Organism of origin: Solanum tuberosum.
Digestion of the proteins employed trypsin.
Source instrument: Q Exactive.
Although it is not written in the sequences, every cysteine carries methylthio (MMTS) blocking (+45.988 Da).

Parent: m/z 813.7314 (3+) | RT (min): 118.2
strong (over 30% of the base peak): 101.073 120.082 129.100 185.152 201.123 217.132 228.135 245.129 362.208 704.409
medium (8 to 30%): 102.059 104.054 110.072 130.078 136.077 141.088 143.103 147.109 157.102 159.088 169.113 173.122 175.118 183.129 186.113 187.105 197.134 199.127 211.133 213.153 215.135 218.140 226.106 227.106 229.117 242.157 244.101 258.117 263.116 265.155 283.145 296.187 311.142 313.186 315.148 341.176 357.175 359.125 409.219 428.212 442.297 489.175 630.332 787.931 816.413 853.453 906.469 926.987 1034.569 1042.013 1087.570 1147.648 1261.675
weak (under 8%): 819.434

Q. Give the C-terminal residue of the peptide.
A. Arginine, symbol R.

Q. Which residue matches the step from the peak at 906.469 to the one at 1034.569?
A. The spacing comes out at 128.100. That corresponds to lysine (K), residue mass 128.095.

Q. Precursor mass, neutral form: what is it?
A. Evaluating 3 × (m/z − 1.00728) gives 2438.172 Da.

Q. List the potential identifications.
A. DLQDDFMGGAEIIKSDPVVSFR
Assignment confidence: 99%
Lower-ranked matches: n/a

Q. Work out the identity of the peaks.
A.
  104.054 imm(M)
  120.082 imm(F)
  175.118 y1
  201.123 a2
  229.117 b2
  357.175 b3
  409.219 y3
  428.212 internal KSDP
  704.409 y6
  787.931 y15^2+
  819.434 y7
  853.453 y16^2+
  906.469 y8
  926.987 y17^2+
  1034.569 y9
  1042.013 y19^2+
  1147.648 y10

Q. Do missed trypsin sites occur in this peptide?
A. The enzyme failed to cut after K14, giving a count of 1.